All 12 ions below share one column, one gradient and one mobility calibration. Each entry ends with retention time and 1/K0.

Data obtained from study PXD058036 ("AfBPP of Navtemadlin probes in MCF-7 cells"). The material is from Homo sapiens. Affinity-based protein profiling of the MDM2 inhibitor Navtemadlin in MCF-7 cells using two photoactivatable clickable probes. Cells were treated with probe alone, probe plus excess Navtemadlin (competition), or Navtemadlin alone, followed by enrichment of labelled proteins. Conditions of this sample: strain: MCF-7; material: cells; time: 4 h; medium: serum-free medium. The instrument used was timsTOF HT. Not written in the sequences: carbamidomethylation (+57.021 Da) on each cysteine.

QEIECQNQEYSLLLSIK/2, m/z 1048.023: 16.7 min, 1/K0 1.191
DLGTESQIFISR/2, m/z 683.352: 13.5 min, 1/K0 0.948
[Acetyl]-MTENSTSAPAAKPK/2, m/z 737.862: 4.8 min, 1/K0 1.016
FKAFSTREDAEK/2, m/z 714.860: 5.2 min, 1/K0 0.958
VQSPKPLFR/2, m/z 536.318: 7.4 min, 1/K0 0.864
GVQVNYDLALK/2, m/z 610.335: 11.7 min, 1/K0 0.900
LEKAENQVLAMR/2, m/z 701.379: 7.6 min, 1/K0 1.015
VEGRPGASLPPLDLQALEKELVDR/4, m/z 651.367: 19.3 min, 1/K0 0.927
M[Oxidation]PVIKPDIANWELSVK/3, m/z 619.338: 15.0 min, 1/K0 0.871
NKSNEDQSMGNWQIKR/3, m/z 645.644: 6.8 min, 1/K0 0.888
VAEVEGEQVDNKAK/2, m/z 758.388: 3.9 min, 1/K0 1.059
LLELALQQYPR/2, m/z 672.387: 15.0 min, 1/K0 0.958